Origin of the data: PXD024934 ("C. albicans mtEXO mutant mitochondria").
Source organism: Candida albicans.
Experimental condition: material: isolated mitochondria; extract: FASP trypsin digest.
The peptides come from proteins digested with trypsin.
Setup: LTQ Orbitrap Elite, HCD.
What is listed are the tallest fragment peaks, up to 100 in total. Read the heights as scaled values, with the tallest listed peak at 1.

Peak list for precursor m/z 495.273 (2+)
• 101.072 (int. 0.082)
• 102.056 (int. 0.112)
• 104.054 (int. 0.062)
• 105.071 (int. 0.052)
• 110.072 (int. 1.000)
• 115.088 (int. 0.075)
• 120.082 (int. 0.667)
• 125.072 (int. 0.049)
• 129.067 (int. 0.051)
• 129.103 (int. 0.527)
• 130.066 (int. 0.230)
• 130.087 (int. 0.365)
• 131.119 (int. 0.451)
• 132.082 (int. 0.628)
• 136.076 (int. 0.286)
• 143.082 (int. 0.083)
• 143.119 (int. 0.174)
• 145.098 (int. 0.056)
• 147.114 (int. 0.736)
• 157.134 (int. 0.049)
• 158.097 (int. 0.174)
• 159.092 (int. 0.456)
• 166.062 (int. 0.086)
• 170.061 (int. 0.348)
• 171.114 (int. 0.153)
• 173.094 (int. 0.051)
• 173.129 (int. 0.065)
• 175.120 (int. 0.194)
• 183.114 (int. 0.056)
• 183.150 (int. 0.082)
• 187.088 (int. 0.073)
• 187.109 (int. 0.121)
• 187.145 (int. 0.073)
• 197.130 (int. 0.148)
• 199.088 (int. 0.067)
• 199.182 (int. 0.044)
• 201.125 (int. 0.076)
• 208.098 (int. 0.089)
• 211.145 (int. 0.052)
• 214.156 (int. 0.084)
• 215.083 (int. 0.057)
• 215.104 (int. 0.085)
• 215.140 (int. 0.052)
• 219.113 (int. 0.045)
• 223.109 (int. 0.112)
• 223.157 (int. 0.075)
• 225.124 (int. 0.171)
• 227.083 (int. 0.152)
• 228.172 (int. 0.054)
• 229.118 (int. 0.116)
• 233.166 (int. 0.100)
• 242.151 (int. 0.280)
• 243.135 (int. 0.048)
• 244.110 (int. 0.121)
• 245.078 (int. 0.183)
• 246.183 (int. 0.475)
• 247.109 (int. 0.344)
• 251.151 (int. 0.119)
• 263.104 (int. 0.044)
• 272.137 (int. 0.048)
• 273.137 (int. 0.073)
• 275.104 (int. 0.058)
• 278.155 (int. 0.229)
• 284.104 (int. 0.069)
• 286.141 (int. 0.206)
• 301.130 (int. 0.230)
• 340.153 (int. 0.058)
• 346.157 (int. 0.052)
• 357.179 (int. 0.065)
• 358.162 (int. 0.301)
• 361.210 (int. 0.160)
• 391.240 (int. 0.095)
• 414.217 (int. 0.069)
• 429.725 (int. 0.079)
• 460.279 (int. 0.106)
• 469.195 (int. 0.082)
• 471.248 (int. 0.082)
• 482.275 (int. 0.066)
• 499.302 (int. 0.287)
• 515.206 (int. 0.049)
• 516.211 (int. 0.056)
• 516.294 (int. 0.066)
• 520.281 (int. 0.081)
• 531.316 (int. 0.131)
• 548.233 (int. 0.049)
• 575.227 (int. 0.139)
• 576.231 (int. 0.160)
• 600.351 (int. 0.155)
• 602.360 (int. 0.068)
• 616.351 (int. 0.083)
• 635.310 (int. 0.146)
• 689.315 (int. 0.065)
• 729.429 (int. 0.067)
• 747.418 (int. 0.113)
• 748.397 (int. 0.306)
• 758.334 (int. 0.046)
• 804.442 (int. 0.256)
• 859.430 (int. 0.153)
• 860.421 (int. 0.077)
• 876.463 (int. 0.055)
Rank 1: LQIDELMK
Certainty: 0.99
PTMs: none
Intensity explained: 23%
Bonds covered: 7 of 7
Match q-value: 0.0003
Protein: U3 small nucleolar RNA-associated protein 22 (UTP22, A0A1D8PGM4)
Protein's organism: Candida albicans
Residues whose order the peaks leave open: none
Explained peaks: 101.07 (Imm-Q), 102.06 (Imm-E), 104.05 (Imm-M), 129.10 (y1-H2O), 130.09 (y1-NH3), 147.11 (y1), 214.16 (a2), 225.12 (b2-NH3), 242.15 (b2), 278.16 (y2), 391.24 (y3), 429.73 (y7-H2O 2+), 520.28 (y4), 635.31 (y5), 748.40 (y6), 859.43 (y7-NH3), 876.46 (y7)
Another precursor seems to contribute: WGFTPLNR [z=2] - 175.12 (y1), 244.11 (b2), 499.30 (y4), 600.35 (y5), 747.42 (y6), 804.44 (y7)